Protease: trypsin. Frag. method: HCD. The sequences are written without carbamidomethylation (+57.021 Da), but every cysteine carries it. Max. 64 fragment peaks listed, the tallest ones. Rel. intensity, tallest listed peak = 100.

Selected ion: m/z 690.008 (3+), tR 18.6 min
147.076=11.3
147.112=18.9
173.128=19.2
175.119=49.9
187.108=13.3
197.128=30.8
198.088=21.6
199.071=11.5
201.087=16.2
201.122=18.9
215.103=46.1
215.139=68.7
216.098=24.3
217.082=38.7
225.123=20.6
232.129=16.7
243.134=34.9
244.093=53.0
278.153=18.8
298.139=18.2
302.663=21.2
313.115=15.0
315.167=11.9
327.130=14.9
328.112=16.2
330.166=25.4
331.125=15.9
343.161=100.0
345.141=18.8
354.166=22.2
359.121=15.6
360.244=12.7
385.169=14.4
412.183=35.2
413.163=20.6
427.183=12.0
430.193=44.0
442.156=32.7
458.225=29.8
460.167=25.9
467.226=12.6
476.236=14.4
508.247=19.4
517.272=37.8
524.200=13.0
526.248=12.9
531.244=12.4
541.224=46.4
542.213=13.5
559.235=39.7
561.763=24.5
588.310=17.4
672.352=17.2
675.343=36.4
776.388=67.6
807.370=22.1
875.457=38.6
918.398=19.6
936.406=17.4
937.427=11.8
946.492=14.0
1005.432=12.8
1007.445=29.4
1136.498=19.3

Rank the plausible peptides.
SIHEPATSGGNAAVTSAPASSR
Est. probability: 98%

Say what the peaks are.
y1 +R = 175.119 | y5 = 517.272 | y6 +A = 588.310 | y7 +S = 675.343 | y8 +T = 776.388 | y9 +V = 875.457 | y10 +A = 946.492 | b2 +SI = 201.122 | b4 +HE = 467.226 | b10 = 937.427 | b11^2 +N = 526.248 | b12^2 +A = 561.763 | a2 = 173.128 | internal-EPA = 298.139 | internal-PASS = 343.161

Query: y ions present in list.
y1, y5, y6, y7, y8, y9 and y10.

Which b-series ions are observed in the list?
b2, b4, b10, b11 and b12.